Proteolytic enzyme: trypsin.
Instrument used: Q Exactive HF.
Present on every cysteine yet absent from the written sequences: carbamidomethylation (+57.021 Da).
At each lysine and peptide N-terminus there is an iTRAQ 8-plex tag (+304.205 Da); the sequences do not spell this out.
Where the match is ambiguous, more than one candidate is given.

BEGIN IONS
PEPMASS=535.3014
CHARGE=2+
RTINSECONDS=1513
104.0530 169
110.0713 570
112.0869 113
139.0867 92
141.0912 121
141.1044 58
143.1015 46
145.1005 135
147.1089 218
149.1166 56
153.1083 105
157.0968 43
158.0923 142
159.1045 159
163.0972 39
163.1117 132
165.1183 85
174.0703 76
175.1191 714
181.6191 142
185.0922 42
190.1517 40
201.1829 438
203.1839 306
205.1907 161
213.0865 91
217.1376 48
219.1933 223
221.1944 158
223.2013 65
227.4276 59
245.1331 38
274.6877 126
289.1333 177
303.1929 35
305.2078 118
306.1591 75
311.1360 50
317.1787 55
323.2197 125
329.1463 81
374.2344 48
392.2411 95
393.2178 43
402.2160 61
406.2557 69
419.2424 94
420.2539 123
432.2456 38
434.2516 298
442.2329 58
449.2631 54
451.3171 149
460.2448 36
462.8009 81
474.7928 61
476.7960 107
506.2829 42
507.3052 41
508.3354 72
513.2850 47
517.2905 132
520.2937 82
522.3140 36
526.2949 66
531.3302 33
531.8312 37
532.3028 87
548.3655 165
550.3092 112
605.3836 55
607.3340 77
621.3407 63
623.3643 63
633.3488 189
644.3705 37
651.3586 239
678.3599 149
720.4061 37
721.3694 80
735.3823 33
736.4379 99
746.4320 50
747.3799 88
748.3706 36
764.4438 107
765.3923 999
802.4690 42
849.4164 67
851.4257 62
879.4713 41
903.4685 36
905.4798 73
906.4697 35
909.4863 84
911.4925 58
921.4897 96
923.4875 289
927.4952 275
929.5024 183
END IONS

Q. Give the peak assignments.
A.
175.1191,y1+ +R
306.1591,y2+ +M
419.2424,y3+ +L
520.2937,y4+ +T
621.3407,y5+ +T
678.3599,y6+ +G
392.2411,b1+ +S
449.2631,b2+ +G
550.3092,b3+ +T
651.3586,b4+ +T
764.4438,b5+ +L
158.0923,y1-NH3+
289.1333,y2-NH3+
402.2160,y3-NH3+
532.3028,b3-H2O+
633.3488,b4-H2O+
746.4320,b5-H2O+
522.3140,a3+
623.3643,a4+
526.2949,precursor-H2O++
104.0530,M immonium
112.0869,R-NH3 immonium

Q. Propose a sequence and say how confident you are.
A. SGTTLMR
Certainty: 99%
Also possible: n/a

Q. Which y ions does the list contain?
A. y1, y2, y3, y4, y5 and y6.

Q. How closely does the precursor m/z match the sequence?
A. The calculated m/z equals 535.3025; accordingly, the error equals -2.0 ppm.

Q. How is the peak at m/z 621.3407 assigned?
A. That's y5+ at m/z 621.3407, in other words the last 5 residues (TTLMR), charge 1+.